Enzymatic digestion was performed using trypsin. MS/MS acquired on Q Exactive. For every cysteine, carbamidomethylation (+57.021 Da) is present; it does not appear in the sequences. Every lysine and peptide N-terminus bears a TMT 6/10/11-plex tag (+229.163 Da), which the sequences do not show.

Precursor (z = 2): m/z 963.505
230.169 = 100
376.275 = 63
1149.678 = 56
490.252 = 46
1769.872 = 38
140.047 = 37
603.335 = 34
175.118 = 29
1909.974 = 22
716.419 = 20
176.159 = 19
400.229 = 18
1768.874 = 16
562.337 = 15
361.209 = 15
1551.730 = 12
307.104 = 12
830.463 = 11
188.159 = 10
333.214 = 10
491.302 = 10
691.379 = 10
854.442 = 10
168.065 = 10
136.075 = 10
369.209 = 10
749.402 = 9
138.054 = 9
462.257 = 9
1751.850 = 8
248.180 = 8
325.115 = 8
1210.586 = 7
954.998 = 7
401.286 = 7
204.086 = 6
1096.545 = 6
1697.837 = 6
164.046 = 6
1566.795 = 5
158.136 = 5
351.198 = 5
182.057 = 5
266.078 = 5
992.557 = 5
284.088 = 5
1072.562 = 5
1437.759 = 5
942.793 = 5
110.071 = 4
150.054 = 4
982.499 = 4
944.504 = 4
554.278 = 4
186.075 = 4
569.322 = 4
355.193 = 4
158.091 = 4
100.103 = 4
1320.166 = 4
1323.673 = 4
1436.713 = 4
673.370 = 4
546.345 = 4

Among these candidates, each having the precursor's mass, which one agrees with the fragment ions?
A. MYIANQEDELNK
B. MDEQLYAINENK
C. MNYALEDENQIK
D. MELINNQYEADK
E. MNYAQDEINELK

Which one? D, MELINNQYEADK. Matched b and y ions per candidate: 3 for A, 3 for B, 2 for C, 16 for D and 2 for E.

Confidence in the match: very strong
Peaks accounted for: Y immonium = 136.075, whole tag = 230.169, a_1 = 333.214, b_1 = 361.209, y_1 = 376.275, a_2 = 462.257, b_2 = 490.252, y_2 = 491.302, y_3 = 562.337, b_3 = 603.335, y_4-18 = 673.370, y_4 = 691.379, b_4 = 716.419, b_5 = 830.463, y_5 = 854.442, b_6 = 944.504, y_6 = 982.499, b_7 = 1072.562, y_7 = 1096.545, y_8 = 1210.586, y_9 = 1323.673